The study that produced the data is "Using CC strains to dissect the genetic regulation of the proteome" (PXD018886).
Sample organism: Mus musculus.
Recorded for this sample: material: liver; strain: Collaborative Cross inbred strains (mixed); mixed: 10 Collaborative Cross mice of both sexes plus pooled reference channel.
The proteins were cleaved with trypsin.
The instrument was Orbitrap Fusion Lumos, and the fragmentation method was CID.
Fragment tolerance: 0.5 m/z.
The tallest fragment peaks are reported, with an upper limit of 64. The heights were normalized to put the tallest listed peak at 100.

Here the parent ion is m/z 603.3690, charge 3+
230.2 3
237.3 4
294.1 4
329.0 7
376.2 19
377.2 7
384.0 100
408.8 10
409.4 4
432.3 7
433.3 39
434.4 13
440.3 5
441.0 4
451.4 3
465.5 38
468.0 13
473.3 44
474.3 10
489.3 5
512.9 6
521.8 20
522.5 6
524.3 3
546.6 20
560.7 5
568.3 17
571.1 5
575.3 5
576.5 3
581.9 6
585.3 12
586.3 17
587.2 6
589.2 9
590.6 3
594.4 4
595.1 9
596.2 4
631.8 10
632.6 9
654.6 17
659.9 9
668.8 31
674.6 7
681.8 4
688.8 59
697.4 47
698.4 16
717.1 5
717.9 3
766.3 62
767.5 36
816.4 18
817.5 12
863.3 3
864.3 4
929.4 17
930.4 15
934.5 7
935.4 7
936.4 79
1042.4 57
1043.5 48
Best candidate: [+229.1629]-ETLQDLLPT[-18.0106]LPK[+229.1629]
Conf.: highly likely, 85%
Not ruled out: something unlisted (less likely, 15%)
Theoretical neutral mass: 1807.0861 Da | Precursor error: -0.5 ppm | Explained intensity: 48% | Cleavages seen: 6 of 11 | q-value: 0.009 | Protein: SEC14-like protein 4 (Sec14l4, Q8R0F9) | Location: 21-32 | Neutral mass: 1807.085 Da | Order not fixed by the main ion series: E1-D5, P8-T9
Peak labels:
- 376.2: y1
- 384.0: y5(2+)
- 408.8: b5(2+)
- 440.3: y6(2+)
- 465.5: b6(2+)
- 473.3: y2
- 474.3: y2 13C
- 521.8: b7(2+)
- 568.3: y3-18
- 586.3: y3
- 587.2: y3 13C
- 668.8: b10(2+)
- 766.3: y5
- 816.4: b5
- 929.4: b6
- 1042.4: b7
- 1043.5: b7 13C